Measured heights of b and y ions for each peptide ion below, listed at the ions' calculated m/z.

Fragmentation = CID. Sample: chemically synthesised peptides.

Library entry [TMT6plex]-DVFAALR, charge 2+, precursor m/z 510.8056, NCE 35
175.119[260] = y1+;
288.203[20] = y2+;
345.197[300] = b1+;
359.240[30] = y3+;
430.277[50] = y4+;
444.266[130] = b2+;
577.346[140] = y5+;
591.334[170] = b3+;
662.371[400] = b4+;
676.414[380] = y6+;
733.408[999] = b5+;
846.492[440] = b6+

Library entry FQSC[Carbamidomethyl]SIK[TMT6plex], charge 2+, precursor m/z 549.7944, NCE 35
276.134[350] = b2+;
363.166[70] = b3+;
376.276[649] = y1+;
412.231[60] = y5++;
476.260[60] = y6++;
489.360[150] = y2+;
523.197[110] = b4+;
576.392[220] = y3+;
610.229[30] = b5+;
723.313[150] = b6+;
736.422[190] = y4+;
823.455[999] = y5+

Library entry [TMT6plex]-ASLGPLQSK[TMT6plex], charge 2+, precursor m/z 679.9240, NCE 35
301.207[210] = b1+;
376.276[220] = y1+;
388.239[410] = b2+;
401.255[30] = y5++;
429.766[20] = y6++;
463.308[340] = y2+;
486.308[10] = y7++;
501.323[410] = b3+;
529.824[30] = y8++;
558.345[490] = b4+;
591.366[210] = y3+;
655.398[50] = b5+;
704.450[50] = y4+;
768.482[160] = b6+;
801.503[609] = y5+;
858.525[999] = y6+;
896.540[270] = b7+;
971.609[250] = y7+;
983.572[140] = b8+;
1058.641[480] = y8+

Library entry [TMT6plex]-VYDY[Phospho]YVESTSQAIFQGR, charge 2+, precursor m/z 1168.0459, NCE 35
329.239[50] = b1+;
360.199[50] = y3+;
453.743[20] = y8++;
492.302[140] = b2+;
507.267[410] = y4+;
547.783[10] = y10++;
607.329[999] = b3+;
612.304[20] = y11++;
620.352[210] = y5+;
661.839[10] = y12++;
691.389[260] = y6+;
743.370[90] = y13++;
819.447[200] = y7+;
850.359[190] = b4+;
864.885[10] = y14++;
906.479[440] = y8+;
922.399[10] = y15++;
1003.930[30] = y16++;
1007.527[350] = y9+;
1013.422[370] = b5+;
1094.559[919] = y10+;
1112.490[589] = b6+;
1223.601[649] = y11+;
1241.533[839] = b7+;
1322.670[320] = y12+;
1328.565[80] = b8+;
1429.613[30] = b9+;
1485.733[240] = y13+;
1516.645[30] = b10+;
1644.703[110] = b11+;
1715.740[180] = b12+;
1728.763[689] = y14+;
1828.824[350] = b13+;
1843.790[200] = y15+;
1975.893[100] = b14+

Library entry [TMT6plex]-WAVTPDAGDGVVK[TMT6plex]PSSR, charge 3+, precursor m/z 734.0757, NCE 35
402.250[40] = y5++;
416.250[100] = b1+;
446.236[130] = y4+;
451.785[50] = y6++;
487.287[110] = b2+;
501.319[20] = y7++;
529.830[999] = y8++;
586.355[170] = b3+;
587.343[100] = y9++;
615.854[50] = y10++;
651.372[989] = y11++;
687.403[250] = b4+;
757.412[120] = y13++;
784.456[20] = b5+;
803.494[80] = y5+;
807.936[70] = y14++;
857.470[110] = y15++;
877.996[280] = b13++;
892.989[170] = y16++;
899.482[370] = b6+;
902.562[140] = y6+;
926.522[130] = b14++;
970.520[30] = b7+;
1001.630[10] = y7+;
1013.554[180] = b16++;
1027.541[30] = b8+;
1058.652[50] = y8+;
1142.568[310] = b9+;
1199.589[20] = b10+;
1298.658[10] = b11+;
1397.726[10] = b12+;
1513.817[20] = y13+

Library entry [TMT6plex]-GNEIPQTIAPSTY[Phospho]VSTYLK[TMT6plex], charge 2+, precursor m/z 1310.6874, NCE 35
376.276[30] = y1+;
401.235[60] = b2+;
489.360[80] = y2+;
530.277[609] = b3+;
643.361[999] = b4+;
652.423[60] = y3+;
734.370[10] = y10++;
740.414[30] = b5+;
753.471[40] = y4+;
840.503[140] = y5+;
868.473[140] = b6+;
939.571[50] = y6+;
940.984[40] = y14++;
969.520[160] = b7+;
989.510[40] = y15++;
1046.052[20] = y16++;
1082.604[519] = b8+;
1110.574[20] = y17++;
1153.641[869] = b9+;
1182.601[40] = y7+;
1250.694[20] = b10+;
1283.649[100] = y8+;
1337.726[30] = b11+;
1370.681[270] = y9+;
1438.774[10] = b12+;
1467.733[749] = y10+;
1538.771[390] = y11+;
1651.855[80] = y12+;
1681.804[10] = b13+;
1752.902[80] = y13+;
1780.872[30] = b14+;
1880.961[130] = y14+;
1978.014[430] = y15+

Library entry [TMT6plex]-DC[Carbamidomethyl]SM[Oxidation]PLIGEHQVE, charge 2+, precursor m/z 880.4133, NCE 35
345.197[140] = b1+;
375.187[20] = y3+;
462.743[30] = y8++;
512.246[110] = y4+;
592.260[50] = b3+;
628.303[10] = y11++;
641.289[20] = y5+;
693.323[220] = b10++;
698.310[160] = y6+;
708.318[50] = y12++;
739.295[170] = b4+;
757.352[999] = b11++;
806.887[889] = b12++;
811.394[90] = y7+;
836.348[100] = b5+;
924.479[10] = y8+;
949.432[120] = b6+;
1021.531[150] = y9+;
1062.516[320] = b7+;
1119.538[40] = b8+;
1168.567[30] = y10+;
1248.580[210] = b9+;
1385.639[130] = b10+;
1415.629[40] = y12+

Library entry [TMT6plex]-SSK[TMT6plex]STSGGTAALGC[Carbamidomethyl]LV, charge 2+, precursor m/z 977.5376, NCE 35
561.307[20] = y5+;
575.827[30] = b8++;
626.351[160] = b9++;
632.344[10] = y6+;
661.869[340] = b10++;
697.388[999] = b11++;
753.930[699] = b12++;
761.492[40] = b3+;
782.441[360] = b13++;
848.524[559] = b4+;
861.450[40] = y9+;
862.456[899] = b14++;
918.998[619] = b15++;
949.572[40] = b5+;
1036.604[50] = b6+;
1093.625[40] = b7+;
1150.647[30] = b8+;
1251.694[70] = b9+;
1322.732[140] = b10+;
1393.769[160] = b11+;
1506.853[60] = b12+;
1563.874[40] = b13+;
1637.873[10] = y15+

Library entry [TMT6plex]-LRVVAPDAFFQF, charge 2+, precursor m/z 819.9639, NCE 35
294.145[20] = y2+;
441.213[30] = y3+;
490.808[390] = b7++;
499.355[20] = b2+;
526.327[60] = b8++;
598.424[20] = b3+;
599.861[180] = b9++;
659.319[100] = y5+;
673.395[390] = b10++;
697.492[100] = b4+;
737.424[999] = b11++;
768.529[220] = b5+;
871.398[70] = y7+;
942.436[40] = y8+;
980.609[170] = b7+;
1051.646[100] = b8+;
1198.715[180] = b9+;
1296.674[10] = y11+;
1345.783[160] = b10+

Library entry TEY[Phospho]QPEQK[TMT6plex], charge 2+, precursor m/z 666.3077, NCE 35
231.098[60] = b2+;
365.718[50] = y4++;
376.276[260] = y1+;
429.748[40] = y5++;
474.127[210] = b3+;
504.334[180] = y2+;
551.263[40] = y6++;
602.186[669] = b4+;
633.377[60] = y3+;
699.239[10] = b5+;
730.430[999] = y4+;
828.281[30] = b6+;
858.488[70] = y5+;
956.340[80] = b7+;
1101.518[30] = y6+